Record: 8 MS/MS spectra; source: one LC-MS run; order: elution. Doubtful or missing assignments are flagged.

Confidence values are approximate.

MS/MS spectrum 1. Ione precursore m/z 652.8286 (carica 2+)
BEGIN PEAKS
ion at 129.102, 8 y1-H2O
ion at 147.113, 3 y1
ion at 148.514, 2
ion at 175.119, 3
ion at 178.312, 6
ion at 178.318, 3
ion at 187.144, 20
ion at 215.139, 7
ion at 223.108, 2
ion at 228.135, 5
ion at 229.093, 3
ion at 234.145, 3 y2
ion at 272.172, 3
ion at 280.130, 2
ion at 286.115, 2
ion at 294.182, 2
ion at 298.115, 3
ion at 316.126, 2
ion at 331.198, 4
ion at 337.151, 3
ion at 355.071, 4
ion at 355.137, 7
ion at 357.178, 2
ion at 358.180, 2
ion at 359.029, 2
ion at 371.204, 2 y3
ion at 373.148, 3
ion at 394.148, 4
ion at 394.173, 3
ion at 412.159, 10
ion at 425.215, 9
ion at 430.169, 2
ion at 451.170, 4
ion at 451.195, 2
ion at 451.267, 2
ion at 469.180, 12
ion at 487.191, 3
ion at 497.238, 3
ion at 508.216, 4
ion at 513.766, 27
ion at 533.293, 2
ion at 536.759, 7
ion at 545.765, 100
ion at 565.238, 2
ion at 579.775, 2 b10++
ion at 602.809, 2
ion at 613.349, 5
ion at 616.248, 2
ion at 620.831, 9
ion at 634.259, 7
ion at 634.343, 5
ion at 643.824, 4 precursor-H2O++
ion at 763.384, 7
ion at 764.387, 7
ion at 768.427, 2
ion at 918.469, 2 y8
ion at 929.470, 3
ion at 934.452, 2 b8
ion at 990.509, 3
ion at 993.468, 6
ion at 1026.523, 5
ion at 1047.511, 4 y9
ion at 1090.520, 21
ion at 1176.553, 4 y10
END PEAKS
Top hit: KEEAEALYHSK [good]

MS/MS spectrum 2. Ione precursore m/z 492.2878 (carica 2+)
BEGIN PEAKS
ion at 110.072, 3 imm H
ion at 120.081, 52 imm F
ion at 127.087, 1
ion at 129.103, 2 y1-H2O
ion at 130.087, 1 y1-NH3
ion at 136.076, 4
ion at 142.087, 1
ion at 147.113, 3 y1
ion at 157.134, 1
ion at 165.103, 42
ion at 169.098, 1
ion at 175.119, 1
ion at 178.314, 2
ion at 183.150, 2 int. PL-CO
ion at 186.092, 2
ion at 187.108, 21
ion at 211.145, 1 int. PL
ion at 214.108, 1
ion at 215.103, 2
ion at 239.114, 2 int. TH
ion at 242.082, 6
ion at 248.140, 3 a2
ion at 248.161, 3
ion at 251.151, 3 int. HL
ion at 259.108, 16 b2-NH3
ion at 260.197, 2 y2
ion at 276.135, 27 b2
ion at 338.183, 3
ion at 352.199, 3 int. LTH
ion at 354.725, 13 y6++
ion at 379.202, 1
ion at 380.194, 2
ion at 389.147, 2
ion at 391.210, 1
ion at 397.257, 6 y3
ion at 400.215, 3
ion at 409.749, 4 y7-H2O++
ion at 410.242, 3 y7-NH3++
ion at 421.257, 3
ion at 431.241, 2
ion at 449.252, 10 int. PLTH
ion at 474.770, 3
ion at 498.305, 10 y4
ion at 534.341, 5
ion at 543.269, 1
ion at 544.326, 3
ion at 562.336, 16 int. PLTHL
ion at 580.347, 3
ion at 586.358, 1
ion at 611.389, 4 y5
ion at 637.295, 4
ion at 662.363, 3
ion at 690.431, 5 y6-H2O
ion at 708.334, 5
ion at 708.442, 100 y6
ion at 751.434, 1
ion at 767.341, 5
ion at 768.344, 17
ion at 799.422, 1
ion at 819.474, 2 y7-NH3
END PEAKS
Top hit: FQPLTHLK [firm]

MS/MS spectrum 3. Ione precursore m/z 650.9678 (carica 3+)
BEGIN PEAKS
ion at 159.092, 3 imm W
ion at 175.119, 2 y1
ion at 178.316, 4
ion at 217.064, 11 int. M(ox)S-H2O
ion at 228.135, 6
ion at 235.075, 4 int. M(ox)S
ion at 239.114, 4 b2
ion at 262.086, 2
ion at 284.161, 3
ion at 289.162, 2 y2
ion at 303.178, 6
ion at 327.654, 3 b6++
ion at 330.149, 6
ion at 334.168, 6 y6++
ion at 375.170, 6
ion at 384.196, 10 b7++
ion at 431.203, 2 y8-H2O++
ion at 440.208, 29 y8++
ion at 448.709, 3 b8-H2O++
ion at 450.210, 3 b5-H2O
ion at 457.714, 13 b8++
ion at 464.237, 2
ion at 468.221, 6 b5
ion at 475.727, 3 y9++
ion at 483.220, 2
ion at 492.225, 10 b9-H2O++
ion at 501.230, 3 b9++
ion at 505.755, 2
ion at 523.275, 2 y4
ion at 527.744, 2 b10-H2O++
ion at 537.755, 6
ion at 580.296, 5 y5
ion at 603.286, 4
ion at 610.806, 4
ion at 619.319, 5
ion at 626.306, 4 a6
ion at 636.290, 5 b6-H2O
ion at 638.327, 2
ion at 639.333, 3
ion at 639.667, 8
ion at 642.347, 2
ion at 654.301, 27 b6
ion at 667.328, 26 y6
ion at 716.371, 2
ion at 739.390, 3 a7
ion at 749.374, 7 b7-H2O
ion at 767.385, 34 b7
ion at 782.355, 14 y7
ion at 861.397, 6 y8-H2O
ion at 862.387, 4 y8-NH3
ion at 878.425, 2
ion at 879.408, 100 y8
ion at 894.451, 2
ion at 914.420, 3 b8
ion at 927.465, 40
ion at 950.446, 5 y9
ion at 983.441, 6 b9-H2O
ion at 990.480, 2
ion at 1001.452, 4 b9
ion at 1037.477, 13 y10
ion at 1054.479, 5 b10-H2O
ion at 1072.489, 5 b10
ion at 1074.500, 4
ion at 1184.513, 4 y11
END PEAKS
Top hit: HTASAWLM(ox)SAPN(deam)SGPHNR [firm]

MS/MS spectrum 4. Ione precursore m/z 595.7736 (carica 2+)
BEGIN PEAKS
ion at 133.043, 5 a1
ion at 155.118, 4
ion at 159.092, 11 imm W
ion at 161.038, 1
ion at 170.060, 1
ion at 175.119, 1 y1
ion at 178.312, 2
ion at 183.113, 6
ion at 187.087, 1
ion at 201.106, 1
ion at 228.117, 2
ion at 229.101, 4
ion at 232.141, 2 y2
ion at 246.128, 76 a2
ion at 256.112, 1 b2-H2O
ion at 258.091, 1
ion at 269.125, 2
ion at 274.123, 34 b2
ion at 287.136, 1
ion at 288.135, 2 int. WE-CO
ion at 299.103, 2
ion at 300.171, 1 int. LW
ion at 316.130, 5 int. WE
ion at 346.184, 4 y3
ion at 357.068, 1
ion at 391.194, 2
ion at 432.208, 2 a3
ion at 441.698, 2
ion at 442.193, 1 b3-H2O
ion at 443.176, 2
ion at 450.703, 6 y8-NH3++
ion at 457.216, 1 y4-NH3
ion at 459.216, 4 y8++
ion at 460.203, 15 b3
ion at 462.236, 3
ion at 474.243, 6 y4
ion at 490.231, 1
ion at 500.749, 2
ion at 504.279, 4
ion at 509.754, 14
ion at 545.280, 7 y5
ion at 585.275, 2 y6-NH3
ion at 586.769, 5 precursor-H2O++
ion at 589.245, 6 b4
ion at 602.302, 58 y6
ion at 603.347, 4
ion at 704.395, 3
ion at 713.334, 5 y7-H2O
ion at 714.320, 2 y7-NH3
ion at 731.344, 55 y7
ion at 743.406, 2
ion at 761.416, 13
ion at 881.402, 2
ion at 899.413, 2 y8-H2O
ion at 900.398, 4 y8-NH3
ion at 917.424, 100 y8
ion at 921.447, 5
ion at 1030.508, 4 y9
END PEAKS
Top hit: C(cam)LWEGAQNGR [firm]

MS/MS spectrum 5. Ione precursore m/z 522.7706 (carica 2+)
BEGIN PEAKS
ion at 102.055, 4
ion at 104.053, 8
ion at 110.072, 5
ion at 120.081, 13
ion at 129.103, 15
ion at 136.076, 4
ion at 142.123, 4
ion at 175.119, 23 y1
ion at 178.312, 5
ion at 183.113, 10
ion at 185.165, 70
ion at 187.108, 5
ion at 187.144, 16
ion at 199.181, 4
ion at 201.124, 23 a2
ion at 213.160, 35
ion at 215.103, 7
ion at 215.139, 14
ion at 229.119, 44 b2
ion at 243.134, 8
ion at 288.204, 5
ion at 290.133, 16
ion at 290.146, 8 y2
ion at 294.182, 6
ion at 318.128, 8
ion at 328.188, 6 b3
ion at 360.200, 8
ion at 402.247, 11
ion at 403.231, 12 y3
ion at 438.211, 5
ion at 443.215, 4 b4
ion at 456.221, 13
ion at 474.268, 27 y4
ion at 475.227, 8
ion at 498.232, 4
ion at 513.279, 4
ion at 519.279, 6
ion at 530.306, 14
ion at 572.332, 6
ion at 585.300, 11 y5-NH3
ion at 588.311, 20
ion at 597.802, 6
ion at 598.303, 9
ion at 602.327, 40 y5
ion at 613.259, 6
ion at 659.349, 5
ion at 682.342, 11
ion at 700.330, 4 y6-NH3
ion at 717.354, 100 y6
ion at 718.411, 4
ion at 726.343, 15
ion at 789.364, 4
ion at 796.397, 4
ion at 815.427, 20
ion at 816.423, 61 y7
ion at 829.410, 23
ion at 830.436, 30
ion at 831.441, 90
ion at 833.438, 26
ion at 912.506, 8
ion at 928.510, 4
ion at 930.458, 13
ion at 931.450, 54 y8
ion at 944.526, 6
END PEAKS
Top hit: LDVDQALN(deam)R [firm]

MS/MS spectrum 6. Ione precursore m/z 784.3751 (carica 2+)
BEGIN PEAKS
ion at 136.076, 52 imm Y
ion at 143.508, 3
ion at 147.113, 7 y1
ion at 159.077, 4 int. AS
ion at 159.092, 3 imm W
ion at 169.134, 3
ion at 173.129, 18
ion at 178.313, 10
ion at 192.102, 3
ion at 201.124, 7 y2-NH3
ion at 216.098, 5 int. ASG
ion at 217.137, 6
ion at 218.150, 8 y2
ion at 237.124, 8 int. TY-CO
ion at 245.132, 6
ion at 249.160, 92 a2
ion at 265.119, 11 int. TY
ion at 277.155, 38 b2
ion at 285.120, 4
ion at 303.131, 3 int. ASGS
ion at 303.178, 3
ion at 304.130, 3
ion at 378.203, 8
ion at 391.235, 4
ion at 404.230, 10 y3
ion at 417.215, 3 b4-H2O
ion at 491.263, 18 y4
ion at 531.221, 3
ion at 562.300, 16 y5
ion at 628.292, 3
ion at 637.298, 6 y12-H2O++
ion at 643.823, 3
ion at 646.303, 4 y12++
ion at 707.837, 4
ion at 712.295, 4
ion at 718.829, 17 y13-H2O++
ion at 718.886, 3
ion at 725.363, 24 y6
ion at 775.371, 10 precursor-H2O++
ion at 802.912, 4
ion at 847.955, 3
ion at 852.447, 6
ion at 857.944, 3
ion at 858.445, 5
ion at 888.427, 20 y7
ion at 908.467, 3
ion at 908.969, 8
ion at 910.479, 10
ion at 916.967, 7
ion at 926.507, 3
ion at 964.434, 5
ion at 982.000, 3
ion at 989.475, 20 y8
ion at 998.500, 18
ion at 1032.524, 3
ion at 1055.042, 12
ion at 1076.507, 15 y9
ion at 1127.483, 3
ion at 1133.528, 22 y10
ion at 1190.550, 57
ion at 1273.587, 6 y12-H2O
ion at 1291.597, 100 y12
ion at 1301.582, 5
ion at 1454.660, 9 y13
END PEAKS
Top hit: IYASGSTYYASWAK [firm]

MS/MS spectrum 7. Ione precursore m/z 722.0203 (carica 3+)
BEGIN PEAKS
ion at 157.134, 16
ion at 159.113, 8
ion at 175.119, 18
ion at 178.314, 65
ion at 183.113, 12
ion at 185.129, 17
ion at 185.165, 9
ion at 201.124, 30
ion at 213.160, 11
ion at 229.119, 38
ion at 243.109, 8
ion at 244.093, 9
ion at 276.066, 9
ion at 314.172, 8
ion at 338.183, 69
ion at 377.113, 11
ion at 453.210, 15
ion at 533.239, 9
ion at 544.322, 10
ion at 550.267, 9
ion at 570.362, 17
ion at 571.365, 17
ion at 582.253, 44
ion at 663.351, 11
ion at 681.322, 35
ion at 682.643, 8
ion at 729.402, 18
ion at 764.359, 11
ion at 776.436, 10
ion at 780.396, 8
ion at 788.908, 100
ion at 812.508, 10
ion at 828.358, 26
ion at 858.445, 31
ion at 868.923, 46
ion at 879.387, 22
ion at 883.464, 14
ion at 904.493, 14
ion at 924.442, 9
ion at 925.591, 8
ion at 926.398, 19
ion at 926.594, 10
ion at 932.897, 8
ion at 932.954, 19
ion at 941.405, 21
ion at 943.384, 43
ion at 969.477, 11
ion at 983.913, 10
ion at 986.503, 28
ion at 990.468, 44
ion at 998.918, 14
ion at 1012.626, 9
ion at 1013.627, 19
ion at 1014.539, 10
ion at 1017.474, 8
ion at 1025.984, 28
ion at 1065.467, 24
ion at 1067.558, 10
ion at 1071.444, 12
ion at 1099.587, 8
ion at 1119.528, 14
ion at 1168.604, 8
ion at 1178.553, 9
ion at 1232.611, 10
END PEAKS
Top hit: none found

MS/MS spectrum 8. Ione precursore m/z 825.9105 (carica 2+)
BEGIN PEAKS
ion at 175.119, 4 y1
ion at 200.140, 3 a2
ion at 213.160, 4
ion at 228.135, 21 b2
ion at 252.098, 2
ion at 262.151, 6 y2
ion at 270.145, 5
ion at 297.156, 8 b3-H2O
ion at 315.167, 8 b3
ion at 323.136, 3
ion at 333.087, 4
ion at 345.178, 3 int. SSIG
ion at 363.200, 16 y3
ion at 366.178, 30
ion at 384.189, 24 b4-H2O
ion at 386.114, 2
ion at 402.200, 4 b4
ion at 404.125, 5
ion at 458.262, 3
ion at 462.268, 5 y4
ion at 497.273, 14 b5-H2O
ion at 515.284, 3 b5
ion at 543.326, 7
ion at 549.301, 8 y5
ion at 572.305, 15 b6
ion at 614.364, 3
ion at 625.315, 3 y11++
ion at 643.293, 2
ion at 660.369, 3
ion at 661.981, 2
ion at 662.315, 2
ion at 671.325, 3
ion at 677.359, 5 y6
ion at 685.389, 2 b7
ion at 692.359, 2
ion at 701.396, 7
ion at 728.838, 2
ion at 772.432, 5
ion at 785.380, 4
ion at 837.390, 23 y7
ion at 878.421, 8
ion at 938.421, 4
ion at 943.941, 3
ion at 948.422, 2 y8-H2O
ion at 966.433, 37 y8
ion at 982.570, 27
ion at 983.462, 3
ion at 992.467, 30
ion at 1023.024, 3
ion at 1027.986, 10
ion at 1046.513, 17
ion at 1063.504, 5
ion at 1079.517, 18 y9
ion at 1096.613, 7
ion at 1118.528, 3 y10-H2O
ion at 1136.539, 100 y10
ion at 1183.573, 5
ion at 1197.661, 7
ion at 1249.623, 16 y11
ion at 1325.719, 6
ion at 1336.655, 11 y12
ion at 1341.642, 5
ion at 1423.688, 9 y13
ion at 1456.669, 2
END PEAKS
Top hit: (carb)-AISSIGLEC(cam)QSVTSR [good]

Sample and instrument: The analysed material came from Homo sapiens. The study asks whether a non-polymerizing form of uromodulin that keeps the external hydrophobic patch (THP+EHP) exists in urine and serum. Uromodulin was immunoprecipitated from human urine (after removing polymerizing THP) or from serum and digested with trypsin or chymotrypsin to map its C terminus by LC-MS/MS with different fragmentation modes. Experimental condition: method: Orbitrap Fusion Lumos, trypsin digest, EThcD. Proteolysis was carried out with trypsin. Precursor fragmentation: HCD.